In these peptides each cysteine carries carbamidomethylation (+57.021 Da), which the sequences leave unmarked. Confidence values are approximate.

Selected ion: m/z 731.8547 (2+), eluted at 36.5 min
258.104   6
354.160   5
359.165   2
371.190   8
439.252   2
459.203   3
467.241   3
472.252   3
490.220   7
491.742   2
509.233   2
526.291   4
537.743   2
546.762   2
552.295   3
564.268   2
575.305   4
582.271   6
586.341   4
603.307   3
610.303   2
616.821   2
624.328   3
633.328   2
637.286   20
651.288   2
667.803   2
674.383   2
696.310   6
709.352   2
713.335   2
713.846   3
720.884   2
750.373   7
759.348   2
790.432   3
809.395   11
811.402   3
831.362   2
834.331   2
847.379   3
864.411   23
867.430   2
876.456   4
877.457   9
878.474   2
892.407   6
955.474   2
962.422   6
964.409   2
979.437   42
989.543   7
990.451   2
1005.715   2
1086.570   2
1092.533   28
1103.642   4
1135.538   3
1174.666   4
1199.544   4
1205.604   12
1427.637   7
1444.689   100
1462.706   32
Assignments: 979.437 y8+, 1462.706 parent+, 1092.533 y9+, 864.411 y7+, 637.286 y5+, 1205.604 y10+, 809.395 b7-NH3+, 371.190 b3+, 750.373 y6+, 490.220 y4+, 582.271 b5-NH3+, 962.422 y8-NH3+, 696.310 b6-NH3+, 258.104 b2+, 354.160 b3-NH3+, 1199.544 b10-H2O+, 467.241 b4-NH3+, 847.379 y7-NH3+, 603.307 y10++, 955.474 b8-H2O+, 546.762 y9++, 713.335 b6+
Proposed peptide: QELLDNLFEDAR (confidence 0.99)
Elemental formula: C63H99N17O23; Monoisotopic mass: 1461.7100 Da; Mass error: -10.3 ppm; Matched intensity: 52%; Source protein: Vacuolar ATP synthase subunit E (PDIGIT_LOCUS1509, A0A9W4XH92); Protein positions: 92-103; Protein's organism: Periconia digitata; Precursor neutral mass: 1461.695 Da

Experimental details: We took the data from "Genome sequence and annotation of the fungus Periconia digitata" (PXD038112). Biological source: Periconia digitata. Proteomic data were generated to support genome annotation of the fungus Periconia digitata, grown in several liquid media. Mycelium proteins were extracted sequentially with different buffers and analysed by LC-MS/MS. Peptides were generated by digestion with trypsin. Source instrument: timsTOF Pro.